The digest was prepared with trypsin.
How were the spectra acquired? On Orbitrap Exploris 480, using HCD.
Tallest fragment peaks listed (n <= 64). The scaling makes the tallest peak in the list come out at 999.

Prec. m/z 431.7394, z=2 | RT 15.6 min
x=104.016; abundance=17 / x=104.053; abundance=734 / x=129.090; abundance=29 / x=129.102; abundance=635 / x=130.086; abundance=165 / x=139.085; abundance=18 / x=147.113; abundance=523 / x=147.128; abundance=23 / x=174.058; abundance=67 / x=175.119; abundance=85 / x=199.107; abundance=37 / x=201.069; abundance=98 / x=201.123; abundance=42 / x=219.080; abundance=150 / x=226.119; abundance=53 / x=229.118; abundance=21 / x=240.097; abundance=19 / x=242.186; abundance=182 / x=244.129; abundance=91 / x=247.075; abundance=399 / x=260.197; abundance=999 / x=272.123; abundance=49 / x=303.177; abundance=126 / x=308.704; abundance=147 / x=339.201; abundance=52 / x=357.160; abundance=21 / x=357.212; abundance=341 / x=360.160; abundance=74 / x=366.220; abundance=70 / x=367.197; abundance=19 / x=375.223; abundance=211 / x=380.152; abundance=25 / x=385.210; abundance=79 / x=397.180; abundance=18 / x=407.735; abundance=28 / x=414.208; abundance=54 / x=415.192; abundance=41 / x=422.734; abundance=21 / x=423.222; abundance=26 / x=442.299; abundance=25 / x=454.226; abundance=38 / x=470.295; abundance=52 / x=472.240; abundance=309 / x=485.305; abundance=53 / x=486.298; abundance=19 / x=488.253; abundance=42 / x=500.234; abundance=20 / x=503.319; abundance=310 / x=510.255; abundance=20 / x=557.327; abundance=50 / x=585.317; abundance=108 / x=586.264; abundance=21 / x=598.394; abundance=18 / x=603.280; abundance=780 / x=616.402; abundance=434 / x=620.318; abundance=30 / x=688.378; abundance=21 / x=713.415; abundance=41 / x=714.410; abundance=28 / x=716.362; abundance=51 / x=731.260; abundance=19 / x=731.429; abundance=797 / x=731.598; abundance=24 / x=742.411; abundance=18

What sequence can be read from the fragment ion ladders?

The 2+ precursor ion, m/z 431.7394, has neutral mass 861.464 Da.

From the C-terminus, the y series, with water plus one proton (19.018) as its origin:
y1 147.113: +128.095 = K
y2 260.197: +113.084 = L/I
y3 375.223: +115.026 = D
y4 503.319: +128.096 = K
y5 616.402: +113.083 = L/I
y6 731.429: +115.027 = D
How far from the last y ion to MH+? 131.04 = M

b series | from N-terminus | start H+ (1.007):
b2 247.075: +246.068 = a gap, perhaps D + M
b3 360.160: +113.085 = L/I
b4 488.253: +128.093 = K
b5 603.280: +115.027 = D
b6 716.362: +113.082 = L/I
From the last b ion up to MH+ less water: 128.10 = K

MDIKDIK, calculated mass 861.463 Da, is the peptide that was matched. Caveat: nothing in these steps tells L from I.

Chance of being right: 99%
Ions assigned:
- 147.113: y1
- 260.197: y2
- 375.223: y3
- 503.319: y4
- 616.402: y5
- 308.704: y5^2
- 731.429: y6
- 366.220: y6^2
- 247.075: b2
- 360.160: b3
- 488.253: b4
- 603.280: b5
- 716.362: b6
- 129.102: y1-H2O
- 130.086: y1-NH3
- 242.186: y2-H2O
- 357.212: y3-H2O
- 485.305: y4-H2O
- 598.394: y5-H2O
- 713.415: y6-H2O
- 714.410: y6-NH3
- 219.080: a2
- 422.734: parent-H2O^2
- 423.222: parent-NH3^2
- 201.123: int(DI-CO)
- 229.118: int(DI)
- 244.129: int(KD)
- 470.295: int(IKDI)
- 472.240: int(DIKD)
- 104.053: M immonium